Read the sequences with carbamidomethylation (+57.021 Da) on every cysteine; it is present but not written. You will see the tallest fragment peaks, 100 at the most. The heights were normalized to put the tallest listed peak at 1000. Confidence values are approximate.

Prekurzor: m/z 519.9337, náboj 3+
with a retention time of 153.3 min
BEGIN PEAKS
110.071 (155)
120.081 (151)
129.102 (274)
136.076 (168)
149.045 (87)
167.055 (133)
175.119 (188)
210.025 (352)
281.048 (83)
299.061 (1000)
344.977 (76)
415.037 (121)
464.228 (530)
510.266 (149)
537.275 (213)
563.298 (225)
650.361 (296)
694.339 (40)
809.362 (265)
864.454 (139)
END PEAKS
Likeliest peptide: HAIASGLVDMVGMTR (99%)
Mods: none
Molecular formula: C65H112N20O20S2
Theoretical neutral mass: 1556.7803 Da
Explained intensity: 44%
Cleavages seen: 7 of 14
From protein: N-methylproline demethylase (stcD, Q88DS0)
Protein positions: 308-322
Order not shown by the fragments: H1-G6, G12-T14
Annotated peaks:
464.228: y4+
650.361: b7+
809.362: y7+
563.298: y5+
537.275: b6+
175.119: y1+
110.071: immonium H
864.454: b9+
694.339: y6+

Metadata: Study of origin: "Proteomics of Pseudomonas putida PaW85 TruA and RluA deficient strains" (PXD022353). organism=Pseudomonas putida KT2440. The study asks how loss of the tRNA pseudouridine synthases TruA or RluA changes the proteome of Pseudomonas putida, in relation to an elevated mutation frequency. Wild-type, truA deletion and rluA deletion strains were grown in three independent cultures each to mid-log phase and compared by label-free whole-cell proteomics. Recorded for this sample: strain: PaW85 (KT2440 isogenic); material: whole cells; genotype: rluA deletion; medium: M9 glucose + casamino acids; time: mid-log phase. Proteins were cut into peptides with trypsin. Acquisition instrument: LTQ Orbitrap XL.